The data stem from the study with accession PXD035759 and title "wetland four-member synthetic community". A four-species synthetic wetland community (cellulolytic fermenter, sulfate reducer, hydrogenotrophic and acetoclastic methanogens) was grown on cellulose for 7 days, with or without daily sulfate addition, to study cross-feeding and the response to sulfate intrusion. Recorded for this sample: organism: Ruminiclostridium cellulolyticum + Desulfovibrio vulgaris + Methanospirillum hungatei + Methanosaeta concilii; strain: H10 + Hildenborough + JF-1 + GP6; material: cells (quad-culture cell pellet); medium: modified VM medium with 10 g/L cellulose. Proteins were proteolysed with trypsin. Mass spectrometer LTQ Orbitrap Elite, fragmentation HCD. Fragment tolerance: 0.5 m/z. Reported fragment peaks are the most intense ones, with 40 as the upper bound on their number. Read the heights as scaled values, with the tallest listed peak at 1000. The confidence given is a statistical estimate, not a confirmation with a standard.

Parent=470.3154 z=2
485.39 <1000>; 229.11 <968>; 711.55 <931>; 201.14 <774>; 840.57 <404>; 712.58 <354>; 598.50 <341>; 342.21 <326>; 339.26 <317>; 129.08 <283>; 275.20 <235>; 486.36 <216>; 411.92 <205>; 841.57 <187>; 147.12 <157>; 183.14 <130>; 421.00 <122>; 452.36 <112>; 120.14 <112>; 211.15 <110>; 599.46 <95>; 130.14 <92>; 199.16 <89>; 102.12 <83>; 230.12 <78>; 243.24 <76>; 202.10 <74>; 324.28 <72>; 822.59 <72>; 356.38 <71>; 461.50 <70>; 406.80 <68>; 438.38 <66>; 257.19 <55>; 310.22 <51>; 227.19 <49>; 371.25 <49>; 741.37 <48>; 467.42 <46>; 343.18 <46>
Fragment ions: y1 +K at 147.12 | y2 +K at 275.20 | y4 +PI at 485.39 | y4^2+ at 243.24 | y5 +L at 598.50 | y6 +L at 711.55 | y6^2+ at 356.38 | y7 +E at 840.57 | y7^2+ at 421.00 | b2 +VE at 229.11 | b3 +L at 342.21 | y1-H2O at 129.08 | y2-H2O at 257.19 | y3-NH3 at 371.25 | y4-H2O at 467.42 | y7-H2O at 822.59 | y7-H2O^2+ at 411.92 | b2-H2O at 211.15 | b3-H2O at 324.28 | a2 at 201.14 | precursor-H2O^2+ at 461.50 | y4 iso1 at 486.36 | y5 iso1 at 599.46 | y6 iso1 at 712.58 | y7 iso1 at 841.57
Potential peptides:
1) VELLPIKK 99%
Modified residues: none; Share of listed intensity explained: 84%; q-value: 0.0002; Source protein: Sporulation protein YtfJ (Ccel_0378, B8I5U6); Protein positions: 88-95; Measured neutral mass: 938.616 Da